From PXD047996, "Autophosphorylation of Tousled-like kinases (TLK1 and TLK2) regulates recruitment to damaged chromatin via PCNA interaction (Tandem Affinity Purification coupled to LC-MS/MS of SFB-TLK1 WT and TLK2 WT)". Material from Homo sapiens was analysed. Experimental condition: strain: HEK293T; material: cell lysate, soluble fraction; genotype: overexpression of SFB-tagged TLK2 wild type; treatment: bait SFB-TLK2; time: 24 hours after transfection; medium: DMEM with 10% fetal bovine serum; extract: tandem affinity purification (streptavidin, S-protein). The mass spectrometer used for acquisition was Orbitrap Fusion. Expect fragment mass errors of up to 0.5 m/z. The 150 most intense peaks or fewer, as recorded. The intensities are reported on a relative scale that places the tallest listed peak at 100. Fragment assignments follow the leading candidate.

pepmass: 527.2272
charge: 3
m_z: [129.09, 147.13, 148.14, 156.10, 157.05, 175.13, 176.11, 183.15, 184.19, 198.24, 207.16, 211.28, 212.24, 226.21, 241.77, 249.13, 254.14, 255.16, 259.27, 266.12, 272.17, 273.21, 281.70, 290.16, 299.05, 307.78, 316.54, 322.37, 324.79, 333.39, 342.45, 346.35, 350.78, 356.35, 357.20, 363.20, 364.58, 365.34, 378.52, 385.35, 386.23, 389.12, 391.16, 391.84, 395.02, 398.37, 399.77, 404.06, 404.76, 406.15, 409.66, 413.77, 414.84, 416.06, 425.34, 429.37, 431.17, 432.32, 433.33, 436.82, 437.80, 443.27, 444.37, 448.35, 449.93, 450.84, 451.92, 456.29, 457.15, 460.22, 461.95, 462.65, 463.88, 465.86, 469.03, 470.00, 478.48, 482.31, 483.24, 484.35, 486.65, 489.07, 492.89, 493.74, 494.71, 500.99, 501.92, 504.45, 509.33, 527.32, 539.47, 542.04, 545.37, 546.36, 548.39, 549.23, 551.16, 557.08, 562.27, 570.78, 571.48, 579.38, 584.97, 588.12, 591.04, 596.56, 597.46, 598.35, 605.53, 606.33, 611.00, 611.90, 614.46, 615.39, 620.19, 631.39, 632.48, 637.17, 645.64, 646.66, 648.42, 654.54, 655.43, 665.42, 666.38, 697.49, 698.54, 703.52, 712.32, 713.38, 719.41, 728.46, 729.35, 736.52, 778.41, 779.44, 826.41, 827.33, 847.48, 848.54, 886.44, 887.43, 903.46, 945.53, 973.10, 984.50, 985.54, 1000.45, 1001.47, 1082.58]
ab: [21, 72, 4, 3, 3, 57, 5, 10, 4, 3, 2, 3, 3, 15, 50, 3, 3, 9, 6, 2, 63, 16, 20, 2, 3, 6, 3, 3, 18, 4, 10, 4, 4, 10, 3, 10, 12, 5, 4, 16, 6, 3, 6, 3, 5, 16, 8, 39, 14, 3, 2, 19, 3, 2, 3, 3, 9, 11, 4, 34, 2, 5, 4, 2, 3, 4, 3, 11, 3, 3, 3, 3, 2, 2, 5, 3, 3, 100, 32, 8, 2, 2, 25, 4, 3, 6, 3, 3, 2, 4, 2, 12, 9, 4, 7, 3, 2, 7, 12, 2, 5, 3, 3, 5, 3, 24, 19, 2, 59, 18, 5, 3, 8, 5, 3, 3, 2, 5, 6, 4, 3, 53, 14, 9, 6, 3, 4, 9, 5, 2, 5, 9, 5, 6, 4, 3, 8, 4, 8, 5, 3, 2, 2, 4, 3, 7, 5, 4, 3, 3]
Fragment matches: 385.35 -> y3 +LPR | 482.31 -> y4 +P | 241.77 -> y4^2 | 492.89 -> b8^2 | 665.42 -> y6-H3PO4 | 945.53 -> y8-H3PO4 | 1082.58 -> y9-H3PO4 | 542.04 -> y9-H3PO4^2 | 719.41 -> b7-H3PO4 | 1000.45 -> b9-H3PO4 | 147.13 -> a2 | 175.13 -> y1 or b2 | 255.16 -> y2-NH3 or b3-NH3 | 272.17 -> y2 or b3 | 436.82 -> y10^3 or y11-H3PO4^3 | 703.52 -> y11^2 or b12^2 | 483.24 -> y4+i | 1001.47 -> b9-H3PO4+i
Peptide candidates:
* SSPQHS[+79.9663]LS[+79.9663]NPLPR (85%)
* SS[+79.9663]PQHSLS[+79.9663]NPLPR (5%)
Same sequence; the site is what is uncertain.
Formula: C60H100N20O26P2 | Calculated mass: 1578.6593 Da | Backbone bonds with an ion: 3 of 12 | Protein: Serine/threonine-protein kinase tousled-like 2 (TLK2, Q86UE8) | Protein positions: 110-122 | Organism: Homo sapiens | Measured neutral mass: 1578.660 Da